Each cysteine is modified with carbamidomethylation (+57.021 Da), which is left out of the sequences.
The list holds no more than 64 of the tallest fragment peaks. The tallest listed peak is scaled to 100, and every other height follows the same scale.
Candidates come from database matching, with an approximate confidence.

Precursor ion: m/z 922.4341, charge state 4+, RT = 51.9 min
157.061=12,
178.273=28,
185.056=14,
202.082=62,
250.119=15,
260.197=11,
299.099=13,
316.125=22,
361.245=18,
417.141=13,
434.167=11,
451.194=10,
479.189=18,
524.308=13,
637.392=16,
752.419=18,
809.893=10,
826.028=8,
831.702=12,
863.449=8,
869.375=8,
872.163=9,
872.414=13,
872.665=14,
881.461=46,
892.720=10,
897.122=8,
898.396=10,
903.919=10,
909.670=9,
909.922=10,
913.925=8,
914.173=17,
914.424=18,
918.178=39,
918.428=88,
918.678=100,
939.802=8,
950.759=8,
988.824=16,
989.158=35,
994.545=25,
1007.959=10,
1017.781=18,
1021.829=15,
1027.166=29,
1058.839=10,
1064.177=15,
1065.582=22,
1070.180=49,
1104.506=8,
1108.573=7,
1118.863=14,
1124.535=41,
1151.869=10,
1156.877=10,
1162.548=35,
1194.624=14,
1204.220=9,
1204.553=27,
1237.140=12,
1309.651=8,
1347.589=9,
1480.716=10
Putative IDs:
1) SNNYEDFETDKELSRIQHGNDEAIEDLYTLK (0.99)
Formula: C158H240N42O60 | Calculated monoisotopic mass: 3685.7020 Da | Cleavages seen: 17 of 30 | Species: Saccharomyces cerevisiae
Marked peaks: 260.20 -> y2, 361.25 -> y3, 524.31 -> y4, 637.39 -> y5, 752.42 -> y6, 881.46 -> y7, 994.55 -> y8, 1065.58 -> y9, 1194.62 -> y10, 1309.65 -> y11, 1480.72 -> y13, 939.80 -> y24 3+, 988.82 -> y25 3+, 1027.17 -> y26 3+, 1070.18 -> y27 3+, 1124.54 -> y28 3+, 1162.55 -> y29 3+, 872.16 -> y29 4+, 202.08 -> b2, 316.13 -> b3, 479.19 -> b4, 831.70 -> b21 3+, 898.40 -> b23 3+, 863.45 -> y7-H2O, 185.06 -> b2-NH3, 299.10 -> b3-NH3, 451.19 -> a4, 918.18 -> parent-NH3 4+, 872.41 -> y29 4+ isotope, 872.67 -> y29 4+ 2nd isotope, 918.43 -> parent-NH3 4+ isotope, 918.68 -> parent-NH3 4+ 2nd isotope, 989.16 -> y25 3+ isotope

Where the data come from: Sample origin: Saccharomyces cerevisiae. Sample details: material: purified proteins (cohesin, Tof1-Csm3, Chl1); treatment: with Mrc1; extract: size exclusion chromatography crosslink enrichment; fraction: SEC fraction 7. Protein cleavage by trypsin. Instrument of acquisition: Orbitrap Fusion Lumos.